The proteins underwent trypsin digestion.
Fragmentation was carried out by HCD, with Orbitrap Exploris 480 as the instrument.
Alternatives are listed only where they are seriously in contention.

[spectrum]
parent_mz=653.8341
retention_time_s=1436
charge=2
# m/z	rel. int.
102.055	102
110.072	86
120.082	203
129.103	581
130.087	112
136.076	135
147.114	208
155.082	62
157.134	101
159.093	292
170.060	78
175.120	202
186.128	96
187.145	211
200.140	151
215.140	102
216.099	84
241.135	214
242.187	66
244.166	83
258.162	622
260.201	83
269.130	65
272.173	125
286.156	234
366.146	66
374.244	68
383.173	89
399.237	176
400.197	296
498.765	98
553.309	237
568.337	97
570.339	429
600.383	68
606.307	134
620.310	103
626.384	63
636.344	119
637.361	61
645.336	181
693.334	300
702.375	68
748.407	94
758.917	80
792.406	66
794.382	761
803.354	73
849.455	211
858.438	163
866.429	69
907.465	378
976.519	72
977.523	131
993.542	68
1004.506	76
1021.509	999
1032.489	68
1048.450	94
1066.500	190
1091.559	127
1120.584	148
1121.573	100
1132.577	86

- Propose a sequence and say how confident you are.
  WVNITSGYNPR
How sure: 99%

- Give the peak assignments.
  imm Y (136.076), imm W (159.093), y1 (175.120), int IT-CO (187.145), int IT (215.140), a2 (258.162), y2 (272.173), b2 (286.156), b3-NH3 (383.173), b3 (400.197), y5 (606.307), y6 (693.334), y7 (794.382), y8 (907.465), y9 (1021.509), y10 (1120.584)